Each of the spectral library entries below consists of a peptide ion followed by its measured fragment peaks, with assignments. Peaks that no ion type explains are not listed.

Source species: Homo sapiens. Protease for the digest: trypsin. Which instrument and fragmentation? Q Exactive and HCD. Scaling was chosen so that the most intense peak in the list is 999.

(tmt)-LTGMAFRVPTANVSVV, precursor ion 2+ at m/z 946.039
120.081 82 Imm-F
217.155 48 y2
230.170 999 whole tag
315.260 368 a1
343.255 426 b1
384.188 136 int(PTAN)
416.307 40 a2
444.302 158 b2
483.257 88 int(PTANV)
501.324 132 b3
544.810 32 b8-NH3²⁺
604.370 73 a4
632.365 176 b4
687.893 67 b11²⁺
703.402 289 b5
736.402 43 b12-NH3²⁺
744.914 437 b12²⁺
745.415 477 b12²⁺ isotope
786.436 39 y8
794.449 136 b13²⁺
828.958 104 b14-H2O²⁺
829.460 168 b14-H2O²⁺ isotope
837.965 251 b14²⁺
838.466 303 b14²⁺ isotope
850.470 96 b6
867.496 53 y9-H2O
878.993 34 b15-NH3²⁺
887.501 52 b15²⁺
887.999 90 b15²⁺ isotope
937.532 55 parent-NH3²⁺
989.545 349 b7-NH3
1006.571 74 b7
1088.615 287 b8-NH3
1188.677 42 y11
1259.717 57 y12
1447.771 91 y14
1448.775 118 y14 isotope
1460.824 38 a12
1488.818 67 b12
1489.823 82 b12 isotope
1548.822 209 y15
1549.827 235 y15 isotope
Conf.: high

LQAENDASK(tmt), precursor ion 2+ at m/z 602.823
172.108 22 int(QA-CO)
173.092 82 int(AE-CO)
183.076 75 int(AE-H2O)
200.103 84 int(QA)
201.087 104 int(AE)
214.155 14 a2
225.123 291 b2-NH3
226.082 31 int(EN-H2O)
230.077 35 int(ND)
230.170 469 whole tag
242.150 733 b2
244.093 17 int(EN)
296.160 20 b3-NH3
301.114 17 int(NDA)
311.135 22 int(QAE-H2O)
313.187 210 b3
315.130 25 int(AEN)
329.145 29 int(QAE)
341.109 30 int(END-H2O)
359.119 19 int(END)
376.275 547 y1
442.230 28 b4
463.307 814 y2
516.334 33 y3-H2O
534.344 999 y3
537.274 34 y8-H2O²⁺
631.359 30 y4-H2O
632.342 18 y4-NH3
649.371 363 y4
746.389 103 y5-NH3
763.414 443 y5
874.444 66 y6-H2O
875.434 62 y6-NH3
892.455 246 y6
946.471 32 y7-NH3
963.493 538 y7
1074.527 29 y8-NH3
Conf.: high

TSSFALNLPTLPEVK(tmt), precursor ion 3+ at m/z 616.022
120.081 95 Imm-F
161.092 73 a2
171.076 57 b2-H2O
189.087 42 b2
230.170 454 whole tag
258.109 72 b3-H2O
288.134 44 int(SFA-H2O)
294.181 82 y3-NH3²⁺
299.171 49 int(ALN)
304.129 45 int(SSF-H2O)
306.145 69 int(SFA)
312.192 36 int(LPT)
322.139 30 int(SSF)
326.171 39 int(PEV)
341.218 34 int(LNL)
342.218 43 y4-H2O²⁺
351.223 263 y4²⁺
358.265 27 y1-H2O
376.276 999 y1
393.177 28 int(SSFA)
405.176 33 b4-H2O
412.255 26 int(ALNL)
475.344 711 y2
476.214 50 b5-H2O
494.225 40 b5
586.377 122 y3-H2O
589.300 38 b6-H2O
604.387 424 y3
607.308 26 b6
701.440 978 y4
704.327 47 b7-NH3
712.438 27 y11²⁺
721.349 40 b7
814.520 27 y5
834.435 69 b8
1012.622 54 y7
Conf.: high

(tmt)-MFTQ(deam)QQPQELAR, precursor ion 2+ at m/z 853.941
120.081 36 Imm-F
158.092 157 y1-NH3
175.119 415 y1
230.170 999 whole tag
246.156 46 y2
333.216 242 a1
342.214 48 y3-NH3
355.161 262 int(PQE)
359.241 183 y3
361.210 498 b1
468.246 41 int(PQEL)
480.284 57 a2
508.279 186 b2
581.335 38 a3
591.319 46 b3-H2O
609.328 74 b3
696.367 63 y6-NH3
713.391 304 y6
738.368 312 b4
845.430 47 parent-NH3²⁺
866.430 199 b5
966.488 41 a6
969.510 152 y8
994.487 434 b6
1199.602 154 y10
1346.669 354 y11
Conf.: high

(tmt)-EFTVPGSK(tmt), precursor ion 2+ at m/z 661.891
120.081 92 Imm-F
201.123 11 int(TV)
230.170 906 whole tag
309.195 16 y4²⁺
331.218 165 a1
359.213 286 b1
376.275 286 y1
463.308 145 y2
478.287 82 a2
506.281 192 b2
520.328 64 y3
579.334 103 a3
589.319 109 b3-H2O
599.372 19 y4-H2O
607.329 462 b3
617.382 999 y4
652.881 34 parent-H2O²⁺
678.402 133 a4
688.382 99 b4-H2O
706.397 223 b4
716.450 90 y5
817.496 53 y6
964.563 61 y7
Conf.: high